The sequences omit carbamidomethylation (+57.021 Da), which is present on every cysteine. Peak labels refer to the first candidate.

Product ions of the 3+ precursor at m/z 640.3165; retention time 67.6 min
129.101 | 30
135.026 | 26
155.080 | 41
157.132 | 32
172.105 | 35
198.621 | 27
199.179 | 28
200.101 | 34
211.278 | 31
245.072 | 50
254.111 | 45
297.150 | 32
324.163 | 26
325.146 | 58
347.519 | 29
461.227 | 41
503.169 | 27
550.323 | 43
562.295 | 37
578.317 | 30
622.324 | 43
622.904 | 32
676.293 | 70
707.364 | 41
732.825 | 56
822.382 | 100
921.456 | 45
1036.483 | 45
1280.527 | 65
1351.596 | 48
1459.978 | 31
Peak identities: y5 = 578.317, y6 +E = 707.364, y7 +D = 822.382, y8 +V = 921.456, y8++ = 461.227, y9 +D = 1036.483, y11 +DE = 1280.527, y12 +A = 1351.596, y12++ = 676.293, y13++ +L = 732.825, b2 +QA = 200.101, b3-NH3 = 254.111, b4-H2O = 324.163, b4-NH3 = 325.146, b6-H2O = 550.323, a2 = 172.105, internal DE = 245.072
Leading candidate: QAAALLADEDVDETSSKR, probability 90%
Modifications: none
Chemical formula: C78H131N23O33
Monoisotopic mass: 1917.9280 Da
Precursor error: -0.2 ppm
Intensity explained: 65%
Backbone bonds with an ion: 9 of 17
Observed mass: 1917.928 Da

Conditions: The study identifies Nicotiana benthamiana proteins that bind RNA fragments or signal sequences involved in selective small-RNA accumulation. RNA baits were used to trap interacting proteins, which were then identified by LC-MS/MS. The peptides come from proteins digested with trypsin. Fragmentation was carried out by HCD, with Orbitrap Exploris 480 as the instrument.